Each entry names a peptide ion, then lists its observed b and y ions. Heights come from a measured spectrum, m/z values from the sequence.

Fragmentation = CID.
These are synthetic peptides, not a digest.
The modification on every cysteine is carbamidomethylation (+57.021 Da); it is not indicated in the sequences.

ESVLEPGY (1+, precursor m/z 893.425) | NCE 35
316.150 2 b3
336.155 51 y3
429.234 6 b4
465.198 9 y4
558.277 100 b5
578.282 4 y5
655.330 4 b6
677.350 5 y6
712.351 28 b7

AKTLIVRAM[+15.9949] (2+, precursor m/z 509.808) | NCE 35
166.053 1 y1
200.139 31 b2
237.090 3 y2
301.187 10 b3
313.715 1 b6++
391.766 1 b7++
393.191 17 y3
410.241 3 y7++
414.271 13 b4
427.285 3 b8++
474.289 8 y8++
492.260 74 y4
527.355 17 b5
605.344 41 y5
626.424 12 b6
718.428 43 y6
782.525 6 b7
819.476 100 y7
853.562 4 b8

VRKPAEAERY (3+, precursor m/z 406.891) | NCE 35
169.595 8 y2++
182.081 4 y1
234.116 2 y3++
241.166 11 b4++
256.177 14 b2
269.635 5 y4++
276.684 31 b5++
338.182 20 y2
341.206 27 b6++
369.674 2 y6++
376.724 11 b7++
384.272 46 b3
418.201 13 y7++
441.246 8 b8++
467.225 35 y3
481.325 6 b4
482.248 11 y8++
519.296 4 b9++
538.262 100 y4
552.362 12 b5
560.299 4 y9++
667.305 51 y5
681.404 3 b6
738.342 15 y6
835.394 6 y7

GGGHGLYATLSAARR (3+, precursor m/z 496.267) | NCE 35
175.119 4 y1
309.131 9 b4
331.220 2 y2
337.209 2 y6++
366.152 4 b5
387.733 2 y7++
402.257 3 y3
423.251 6 y8++
473.294 3 y4
479.236 6 b6
504.783 10 y9++
543.272 8 b12++
560.326 5 y5
561.325 16 y10++
589.836 100 y11++
642.299 2 b7
656.841 8 b14++
658.365 11 y12++
673.410 1 y6
686.876 8 y13++
713.337 2 b8
814.384 3 b9

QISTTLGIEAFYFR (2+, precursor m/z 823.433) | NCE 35
322.187 3 y2
485.251 15 y3
531.277 2 b5
608.822 11 y10++
632.319 11 y4
644.361 7 b6
659.346 2 y11++
701.383 3 b7
702.862 2 y12++
703.356 13 y5
814.467 100 b8
832.399 29 y6
943.509 4 b9
945.483 10 y7
1002.504 55 y8
1014.547 3 b10
1115.588 14 y9
1161.615 4 b11
1216.636 5 y10
1317.684 4 y11
1324.678 2 b12
1404.716 16 y12
1471.747 1 b13

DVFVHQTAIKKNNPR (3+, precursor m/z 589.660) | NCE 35
215.103 6 b2
272.172 1 y2
314.680 4 y5++
362.171 14 b3
363.682 3 b6++
378.727 4 y6++
386.215 3 y3
435.269 3 y7++
461.239 4 b4
470.788 3 y8++
500.258 13 y4
506.267 3 b9++
521.312 10 y9++
570.314 4 b10++
598.298 3 b5
628.353 15 y5
634.362 4 b11++
653.871 70 y11++
691.383 1 b12++
703.405 52 y12++
726.357 3 b6
748.404 3 b13++
756.448 7 y6
776.939 100 y13++
796.931 4 b14++
869.532 3 y7
898.442 3 b8
1011.526 6 b9
1041.616 3 y9